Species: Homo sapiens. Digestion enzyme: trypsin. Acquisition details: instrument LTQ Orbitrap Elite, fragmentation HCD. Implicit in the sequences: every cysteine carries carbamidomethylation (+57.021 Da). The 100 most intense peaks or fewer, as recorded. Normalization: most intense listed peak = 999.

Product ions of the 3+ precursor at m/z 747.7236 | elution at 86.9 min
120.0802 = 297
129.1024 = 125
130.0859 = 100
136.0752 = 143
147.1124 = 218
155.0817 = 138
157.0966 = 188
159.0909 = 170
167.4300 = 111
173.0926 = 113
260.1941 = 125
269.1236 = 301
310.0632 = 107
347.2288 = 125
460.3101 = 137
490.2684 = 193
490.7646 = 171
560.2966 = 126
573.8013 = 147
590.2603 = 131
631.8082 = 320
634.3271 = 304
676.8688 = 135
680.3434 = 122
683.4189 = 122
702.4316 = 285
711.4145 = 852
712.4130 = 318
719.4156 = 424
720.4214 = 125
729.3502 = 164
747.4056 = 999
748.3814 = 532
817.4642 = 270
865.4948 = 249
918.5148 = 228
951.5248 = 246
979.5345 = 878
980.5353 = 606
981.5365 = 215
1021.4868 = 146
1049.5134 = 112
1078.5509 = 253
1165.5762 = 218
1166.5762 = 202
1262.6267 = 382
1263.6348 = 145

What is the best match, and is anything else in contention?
{"AELRIQPGNPSCTDLELSLK": "confident"}

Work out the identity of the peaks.
y1 147.1124
y2 260.1941
y3 347.2288
y4 460.3101
y6 702.4316
y7 817.4642
y8 918.5148
y9 1078.5509
y10 1165.5762
y11 1262.6267
y11^2 631.8082
b6 711.4145
b8 865.4948
b9 979.5345
b9^2 490.2684
y1-H2O 129.1024
y1-NH3 130.0859
b11-NH3^2 573.8013
a2 173.0926
a6 683.4189
internal PG 155.0817
internal PGN 269.1236
b6 isotope 712.4130
b9 isotope 980.5353
b9 2nd isotope 981.5365
y10 isotope 1166.5762
y11 isotope 1263.6348